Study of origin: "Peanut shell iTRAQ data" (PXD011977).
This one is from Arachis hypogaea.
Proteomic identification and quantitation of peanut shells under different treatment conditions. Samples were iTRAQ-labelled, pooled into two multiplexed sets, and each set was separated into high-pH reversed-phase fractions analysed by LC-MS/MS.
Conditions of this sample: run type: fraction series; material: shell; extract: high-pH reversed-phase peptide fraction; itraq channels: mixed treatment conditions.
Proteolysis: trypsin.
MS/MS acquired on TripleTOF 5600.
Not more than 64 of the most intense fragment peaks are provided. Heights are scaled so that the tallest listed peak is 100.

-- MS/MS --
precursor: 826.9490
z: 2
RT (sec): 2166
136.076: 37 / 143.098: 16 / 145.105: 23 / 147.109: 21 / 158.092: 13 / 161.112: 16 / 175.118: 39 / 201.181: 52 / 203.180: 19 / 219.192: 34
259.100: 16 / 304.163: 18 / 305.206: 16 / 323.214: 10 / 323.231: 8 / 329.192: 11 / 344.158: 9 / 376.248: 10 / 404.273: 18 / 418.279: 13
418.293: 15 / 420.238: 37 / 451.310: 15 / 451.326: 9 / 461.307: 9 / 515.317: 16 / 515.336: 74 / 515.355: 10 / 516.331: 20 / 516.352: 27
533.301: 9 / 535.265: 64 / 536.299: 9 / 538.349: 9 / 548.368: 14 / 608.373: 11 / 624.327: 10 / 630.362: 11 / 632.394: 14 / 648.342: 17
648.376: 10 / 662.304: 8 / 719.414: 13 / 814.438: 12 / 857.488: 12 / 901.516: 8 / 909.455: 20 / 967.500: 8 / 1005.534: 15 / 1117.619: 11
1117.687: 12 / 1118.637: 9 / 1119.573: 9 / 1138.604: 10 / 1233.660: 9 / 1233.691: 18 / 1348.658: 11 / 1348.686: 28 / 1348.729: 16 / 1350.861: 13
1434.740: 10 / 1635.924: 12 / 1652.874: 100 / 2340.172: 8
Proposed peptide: (+304.21)-DDLFNIN(+0.98)AGIVR with an M+1 precursor (90%)
Theoretical neutral mass: 1650.8884 Da; Matched intensity: 27%; Measured neutral mass: 1651.883 Da (M+1 peak); Order not fixed by the main ion series: A8-V11
Fragment annotation: y1 = 175.118, y5 = 515.336, y6 = 630.362, y8 = 857.488, y10 = 1117.619, b1 = 420.238, b2 = 535.265, b3 = 648.342, b5 = 909.455, y1-NH3 = 158.092, b6-NH3 = 1005.534, b7-H2O = 1119.573